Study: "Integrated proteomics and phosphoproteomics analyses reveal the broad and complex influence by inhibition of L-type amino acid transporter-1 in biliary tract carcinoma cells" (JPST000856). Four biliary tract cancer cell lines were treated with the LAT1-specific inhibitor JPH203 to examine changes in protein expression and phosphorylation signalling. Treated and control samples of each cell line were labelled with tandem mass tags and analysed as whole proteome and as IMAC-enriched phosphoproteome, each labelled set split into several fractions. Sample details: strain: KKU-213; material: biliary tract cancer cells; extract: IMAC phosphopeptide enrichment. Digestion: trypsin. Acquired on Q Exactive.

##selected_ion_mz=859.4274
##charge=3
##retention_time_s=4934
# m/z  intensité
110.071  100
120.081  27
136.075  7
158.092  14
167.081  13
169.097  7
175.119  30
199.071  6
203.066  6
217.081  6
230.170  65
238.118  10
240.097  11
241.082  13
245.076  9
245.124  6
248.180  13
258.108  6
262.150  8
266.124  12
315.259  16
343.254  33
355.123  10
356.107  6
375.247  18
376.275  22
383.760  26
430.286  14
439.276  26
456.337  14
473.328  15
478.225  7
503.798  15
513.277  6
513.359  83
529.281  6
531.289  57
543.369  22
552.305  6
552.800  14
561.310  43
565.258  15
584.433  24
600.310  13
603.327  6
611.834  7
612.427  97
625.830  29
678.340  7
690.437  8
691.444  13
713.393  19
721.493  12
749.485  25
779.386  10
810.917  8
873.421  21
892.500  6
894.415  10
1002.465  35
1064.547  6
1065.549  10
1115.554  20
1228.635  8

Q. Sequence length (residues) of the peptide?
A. 20 residues in total.

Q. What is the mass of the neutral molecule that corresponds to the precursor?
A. Evaluating 3 × (m/z − 1.00728) gives 2575.260 Da.

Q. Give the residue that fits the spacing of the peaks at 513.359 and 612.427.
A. The gap is 99.068, which matches valine (V), residue mass 99.068.

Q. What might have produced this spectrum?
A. (+229.16)-IIGVHQEDELLEC(+57.02)LS(+79.97)PATSR
Estimated probability: 0.98

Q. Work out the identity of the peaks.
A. 175.119: y(1) | 262.150: y(2) | 531.289: y(5) | 343.254: b(1) | 456.337: b(2) | 513.359: b(3) | 612.427: b(4) | 749.485: b(5) | 375.247: b(5)²⁺ | 439.276: b(6)²⁺ | 503.798: b(7)²⁺ | 561.310: b(8)²⁺ | 625.830: b(9)²⁺ | 158.092: y(1)-NH3 | 245.124: y(2)-NH3 | 513.277: y(5)-H2O | 600.310: y(6)-H3PO4 | 713.393: y(7)-H3PO4 | 873.421: y(8)-H3PO4 | 1002.465: y(9)-H3PO4 | 1115.554: y(10)-H3PO4 | 1228.635: y(11)-H3PO4 | 552.305: b(8)-H2O²⁺ | 552.800: b(8)-NH3²⁺ | 315.259: a(1) | 584.433: a(4) | 721.493: a(5) | 169.097: int PA | 217.081: int ED-CO | 240.097: int QE-H2O | 245.076: int ED | 258.108: int QE | 266.124: int HQ | 110.071: imm(H) | 230.170: intact tag

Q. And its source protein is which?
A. Ubiquitin carboxyl-terminal hydrolase 7 (USP7, Q93009), residues 949 to 968.

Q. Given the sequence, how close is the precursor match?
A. By calculation the m/z is 859.4258, which means an error of +1.8 ppm.

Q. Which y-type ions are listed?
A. y1, y2 and y5.